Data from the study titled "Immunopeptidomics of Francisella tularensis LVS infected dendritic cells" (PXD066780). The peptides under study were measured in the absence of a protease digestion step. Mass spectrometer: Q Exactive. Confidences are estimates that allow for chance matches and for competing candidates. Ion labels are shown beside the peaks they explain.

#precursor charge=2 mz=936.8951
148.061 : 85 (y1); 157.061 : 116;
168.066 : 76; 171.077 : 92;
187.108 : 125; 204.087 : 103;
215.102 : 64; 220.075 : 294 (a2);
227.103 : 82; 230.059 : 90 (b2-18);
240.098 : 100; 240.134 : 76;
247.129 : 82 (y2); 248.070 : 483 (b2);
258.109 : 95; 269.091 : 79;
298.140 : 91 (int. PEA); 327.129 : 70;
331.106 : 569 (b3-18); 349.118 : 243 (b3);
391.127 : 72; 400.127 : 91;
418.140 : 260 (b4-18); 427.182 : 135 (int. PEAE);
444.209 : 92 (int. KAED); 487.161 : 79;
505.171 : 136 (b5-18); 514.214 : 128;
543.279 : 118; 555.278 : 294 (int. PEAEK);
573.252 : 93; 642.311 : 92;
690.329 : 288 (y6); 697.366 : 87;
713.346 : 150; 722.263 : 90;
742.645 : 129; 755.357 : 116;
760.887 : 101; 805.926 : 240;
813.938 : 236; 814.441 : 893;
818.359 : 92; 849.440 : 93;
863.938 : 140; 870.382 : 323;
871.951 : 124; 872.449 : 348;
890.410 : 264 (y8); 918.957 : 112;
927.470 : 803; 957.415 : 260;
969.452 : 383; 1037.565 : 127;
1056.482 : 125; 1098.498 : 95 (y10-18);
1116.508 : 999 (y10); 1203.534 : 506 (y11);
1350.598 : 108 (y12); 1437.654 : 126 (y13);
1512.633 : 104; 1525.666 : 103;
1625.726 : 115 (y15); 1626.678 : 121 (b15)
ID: C[+57.0215]STSSFSPEAEKAEDVE
Match confidence: 99%
Modifications: carbamidomethylation on C1
Chemical formula: C76H117N19O34S
Precursor error: +1.4 ppm
Backbone bonds with an ion: 10 of 16
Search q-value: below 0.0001
Source protein: Nuclear receptor coactivator 4 (Ncoa4, Q5U4H9)
Protein's organism: Mus musculus
Order taken from the database: C1-S2, P8-E9, A10-E11, K12-D15